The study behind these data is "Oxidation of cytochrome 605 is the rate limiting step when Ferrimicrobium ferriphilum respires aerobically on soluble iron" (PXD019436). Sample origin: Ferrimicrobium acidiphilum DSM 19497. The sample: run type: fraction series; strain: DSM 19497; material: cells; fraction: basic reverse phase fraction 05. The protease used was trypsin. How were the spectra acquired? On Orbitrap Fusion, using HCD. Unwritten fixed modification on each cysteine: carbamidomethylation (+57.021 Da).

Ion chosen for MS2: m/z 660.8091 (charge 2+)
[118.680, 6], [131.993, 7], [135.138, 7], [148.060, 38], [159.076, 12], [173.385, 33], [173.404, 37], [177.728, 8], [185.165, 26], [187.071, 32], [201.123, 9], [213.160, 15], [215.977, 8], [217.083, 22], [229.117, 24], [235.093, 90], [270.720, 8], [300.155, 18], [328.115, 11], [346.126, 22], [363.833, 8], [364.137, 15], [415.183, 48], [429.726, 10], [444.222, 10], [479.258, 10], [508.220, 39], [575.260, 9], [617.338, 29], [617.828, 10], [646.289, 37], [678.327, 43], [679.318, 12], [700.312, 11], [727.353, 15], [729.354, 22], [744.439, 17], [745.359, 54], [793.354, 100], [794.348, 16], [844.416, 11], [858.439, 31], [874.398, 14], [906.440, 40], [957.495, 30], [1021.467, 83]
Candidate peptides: {"DALDIDGLGEM(ox)R": "firm, 99%"}
Modified residues: oxidation on M11
Elemental formula: C53H89N15O22S
Error: +0.7 ppm
Explained intensity: 40%
Bonds covered: 7 of 11
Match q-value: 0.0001
Protein's organism: Ferrimicrobium acidiphilum
Residues whose order the peaks leave open: D1-A2, G9-R12
Fragment annotation: y7 = 793.35 | y9 = 1021.47 | b4 = 415.18 | y6 = 678.33 | y8 = 906.44 | y4 = 508.22 | b2 = 187.07 | y7-CH4SO = 729.35 | b3 = 300.16 | a2 = 159.08 | b7 = 700.31 | y4-CH4SO = 444.22